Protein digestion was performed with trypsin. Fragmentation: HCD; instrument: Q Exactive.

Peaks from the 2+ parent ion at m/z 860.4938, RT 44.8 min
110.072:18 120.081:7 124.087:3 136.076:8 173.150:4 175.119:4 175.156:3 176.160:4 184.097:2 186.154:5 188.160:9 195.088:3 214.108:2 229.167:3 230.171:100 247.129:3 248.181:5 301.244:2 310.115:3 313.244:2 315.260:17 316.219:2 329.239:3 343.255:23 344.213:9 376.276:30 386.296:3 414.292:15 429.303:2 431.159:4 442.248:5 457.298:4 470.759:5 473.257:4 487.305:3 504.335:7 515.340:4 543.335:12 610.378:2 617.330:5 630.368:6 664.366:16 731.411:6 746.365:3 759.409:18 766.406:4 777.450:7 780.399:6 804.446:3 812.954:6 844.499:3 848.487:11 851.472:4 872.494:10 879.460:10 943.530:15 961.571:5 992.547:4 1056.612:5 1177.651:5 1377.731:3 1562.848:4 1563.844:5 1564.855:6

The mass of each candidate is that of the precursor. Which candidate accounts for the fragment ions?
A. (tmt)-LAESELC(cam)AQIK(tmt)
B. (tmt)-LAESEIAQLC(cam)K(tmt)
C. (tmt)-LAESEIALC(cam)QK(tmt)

C, sequence (tmt)-LAESEIALC(cam)QK(tmt). b and y ions matched in the spectrum: 11 for A, 13 for B and 16 for C.

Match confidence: 99%
Peak annotations:
376.276,y1
504.335,y2
664.366,y3
777.450,y4
848.487,y5
961.571,y6
1177.651,y8
1377.731,y10
343.255,b1
414.292,b2
543.335,b3
630.368,b4
759.409,b5
872.494,b6
943.530,b7
1056.612,b8
487.305,y2-NH3
315.260,a1
386.296,a2
515.340,a3
731.411,a5
844.499,a6
230.171,tag ion